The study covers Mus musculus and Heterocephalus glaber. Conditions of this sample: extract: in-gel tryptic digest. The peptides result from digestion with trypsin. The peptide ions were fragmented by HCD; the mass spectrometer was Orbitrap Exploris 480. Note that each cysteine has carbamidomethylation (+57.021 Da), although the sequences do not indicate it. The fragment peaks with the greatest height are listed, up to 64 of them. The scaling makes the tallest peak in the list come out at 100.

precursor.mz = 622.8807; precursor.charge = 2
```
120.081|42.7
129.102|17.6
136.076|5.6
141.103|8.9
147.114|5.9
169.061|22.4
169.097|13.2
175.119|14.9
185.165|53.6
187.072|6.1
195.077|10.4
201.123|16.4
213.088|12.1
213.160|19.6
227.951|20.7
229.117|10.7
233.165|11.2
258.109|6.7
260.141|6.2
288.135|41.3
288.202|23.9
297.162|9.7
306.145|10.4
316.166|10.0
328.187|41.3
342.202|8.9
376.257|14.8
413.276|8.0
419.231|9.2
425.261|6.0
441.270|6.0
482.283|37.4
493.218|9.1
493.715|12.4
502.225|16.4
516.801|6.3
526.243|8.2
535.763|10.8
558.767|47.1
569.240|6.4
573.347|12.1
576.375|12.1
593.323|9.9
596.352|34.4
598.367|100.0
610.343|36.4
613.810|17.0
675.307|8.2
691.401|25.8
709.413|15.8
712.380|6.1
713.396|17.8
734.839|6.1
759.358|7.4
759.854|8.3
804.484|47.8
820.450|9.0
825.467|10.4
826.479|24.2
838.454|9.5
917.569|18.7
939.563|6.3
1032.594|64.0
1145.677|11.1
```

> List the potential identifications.
VLDILDSIKTK
Certainty: 99%

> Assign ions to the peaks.
y1-18 129.102
y1 147.114
a2 185.165
b2 213.160
b3 328.187
internal LDI 342.202
y3 376.257
a4 413.276
b4 441.270
y9^2+ 516.801
y10^2+ 573.347
y5 576.375
y6 691.401
y7 804.484
y8 917.569
y9 1032.594
y10 1145.677

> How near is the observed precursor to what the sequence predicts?
The error is +6.5 ppm, given a calculated m/z of 622.8767.

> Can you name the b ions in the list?
b2, b3 and b4.

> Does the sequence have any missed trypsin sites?
1, on the C-terminal side of K9.